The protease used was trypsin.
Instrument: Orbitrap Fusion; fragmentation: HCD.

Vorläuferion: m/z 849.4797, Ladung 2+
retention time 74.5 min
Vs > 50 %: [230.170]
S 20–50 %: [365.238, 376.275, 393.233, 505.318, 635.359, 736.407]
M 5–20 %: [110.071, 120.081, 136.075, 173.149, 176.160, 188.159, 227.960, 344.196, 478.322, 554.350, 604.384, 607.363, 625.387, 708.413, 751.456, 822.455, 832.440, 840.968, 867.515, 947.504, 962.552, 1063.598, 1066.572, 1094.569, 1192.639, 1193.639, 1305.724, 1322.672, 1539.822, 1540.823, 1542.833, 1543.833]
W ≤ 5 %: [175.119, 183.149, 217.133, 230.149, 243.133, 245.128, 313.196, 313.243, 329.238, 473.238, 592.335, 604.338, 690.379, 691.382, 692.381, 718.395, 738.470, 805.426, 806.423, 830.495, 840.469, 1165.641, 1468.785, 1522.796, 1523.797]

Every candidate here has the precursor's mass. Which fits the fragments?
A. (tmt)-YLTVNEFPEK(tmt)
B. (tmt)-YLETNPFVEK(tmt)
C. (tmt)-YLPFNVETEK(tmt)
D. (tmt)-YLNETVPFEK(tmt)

Option B: (tmt)-YLETNPFVEK(tmt).

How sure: 99%
Interpreted peaks:
| m/z | ion |
|---|---|
| 376.275 | y1 |
| 505.318 | y2 |
| 604.384 | y3 |
| 751.456 | y4 |
| 962.552 | y6 |
| 1063.598 | y7 |
| 1192.639 | y8 |
| 1305.724 | y9 |
| 393.233 | b1 |
| 635.359 | b3 |
| 736.407 | b4 |
| 947.504 | b6 |
| 1094.569 | b7 |
| 1193.639 | b8 |
| 1322.672 | b9 |
| 830.495 | y5-H2O |
| 718.395 | b4-H2O |
| 832.440 | b5-H2O |
| 365.238 | a1 |
| 478.322 | a2 |
| 607.363 | a3 |
| 708.413 | a4 |
| 1066.572 | a7 |
| 1165.641 | a8 |
| 840.469 | precursor-H2O^2 |
| 840.968 | precursor-NH3^2 |
| 217.133 | internal PF-CO |
| 243.133 | internal LE |
| 245.128 | internal PF |
| 344.196 | internal PFV |
| 473.238 | internal PFVE |
| 120.081 | Imm-F |
| 136.075 | Imm-Y |
| 230.170 | intact tag |